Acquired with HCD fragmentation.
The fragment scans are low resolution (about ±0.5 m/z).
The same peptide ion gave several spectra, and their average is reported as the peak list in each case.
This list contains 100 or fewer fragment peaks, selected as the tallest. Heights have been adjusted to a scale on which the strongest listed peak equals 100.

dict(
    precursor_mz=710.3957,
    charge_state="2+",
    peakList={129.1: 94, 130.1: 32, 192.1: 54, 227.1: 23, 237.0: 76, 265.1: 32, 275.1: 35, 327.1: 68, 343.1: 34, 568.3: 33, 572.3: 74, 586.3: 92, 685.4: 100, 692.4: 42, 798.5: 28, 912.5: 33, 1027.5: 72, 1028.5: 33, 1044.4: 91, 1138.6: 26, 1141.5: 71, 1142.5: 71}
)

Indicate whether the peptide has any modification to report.
The answer is no.

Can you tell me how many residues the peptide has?
The peptide is 12 residues long.

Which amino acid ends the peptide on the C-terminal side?
Lysine [K].

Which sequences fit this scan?
YTQDNIVLPTKK [0.99]

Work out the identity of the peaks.
237.0 (a2), 265.1 (b2), 275.1 (y2), 343.1 (y6(2+)), 568.3 (y5-H2O), 586.3 (y5), 685.4 (y6), 798.5 (y7), 912.5 (y8), 1027.5 (y9), 1028.5 (y9 13C), 1044.4 (b9), 1138.6 (y10-NH3)

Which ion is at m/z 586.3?
m/z 586.3 represents y5, namely the last 5 residues (LPTKK), charge 1+.

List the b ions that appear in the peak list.
b2 and b9.